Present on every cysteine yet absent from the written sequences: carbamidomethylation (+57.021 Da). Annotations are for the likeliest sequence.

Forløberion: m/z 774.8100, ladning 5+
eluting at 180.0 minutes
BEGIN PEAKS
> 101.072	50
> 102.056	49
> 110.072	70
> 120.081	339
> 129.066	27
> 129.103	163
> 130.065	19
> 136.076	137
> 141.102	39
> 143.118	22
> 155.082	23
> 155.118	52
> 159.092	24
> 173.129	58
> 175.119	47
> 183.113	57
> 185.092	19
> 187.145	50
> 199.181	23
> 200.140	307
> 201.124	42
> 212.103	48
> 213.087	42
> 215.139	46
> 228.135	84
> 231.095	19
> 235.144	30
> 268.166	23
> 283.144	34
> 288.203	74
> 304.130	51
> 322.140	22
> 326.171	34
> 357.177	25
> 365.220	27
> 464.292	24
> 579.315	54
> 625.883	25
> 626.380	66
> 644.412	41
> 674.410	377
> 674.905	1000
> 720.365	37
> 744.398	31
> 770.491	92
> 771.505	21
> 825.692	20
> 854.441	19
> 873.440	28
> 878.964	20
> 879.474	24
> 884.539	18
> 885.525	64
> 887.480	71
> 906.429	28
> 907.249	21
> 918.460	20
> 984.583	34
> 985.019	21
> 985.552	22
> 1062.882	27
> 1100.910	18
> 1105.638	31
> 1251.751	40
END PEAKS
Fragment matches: 644.412 = y5, 1105.638 = y9, 887.480 = y15(2+), 1062.882 = y27(3+), 228.135 = b2, 357.177 = b3, 129.103 = y1-H2O, 878.964 = y15-NH3(2+), 200.140 = a2, 101.072 = Imm-Q, 102.056 = Imm-E, 110.072 = Imm-H, 120.081 = Imm-F, 136.076 = Imm-Y
ID: NIETIIN[Deamidated]TFHQYSVKLGHPDTLNQGEFKELVRK
Confidence: 30%
Close rivals: NIETIINTFHQ[Deamidated]YSVKLGHPDTLNQGEFKELVRK, 20%; other, 50%
Observed mass: 3869.014 Da

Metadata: Source species: Homo sapiens. The study maps proteome changes in primary human peripheral blood mononuclear cells upon inflammatory stimulation and subsequent dexamethasone treatment. This dataset holds the cytoplasmic protein fraction of untreated control cells from three donors, each analysed as four subsamples with two runs each. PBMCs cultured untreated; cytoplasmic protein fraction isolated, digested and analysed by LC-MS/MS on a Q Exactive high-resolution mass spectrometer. Experimental condition: material: peripheral blood mononuclear cells; treatment: untreated control; extract: cytoplasmic proteins; method: LC-MS/MS, Q Exactive. The protein sample was treated with trypsin for digestion. Dissociation method: HCD.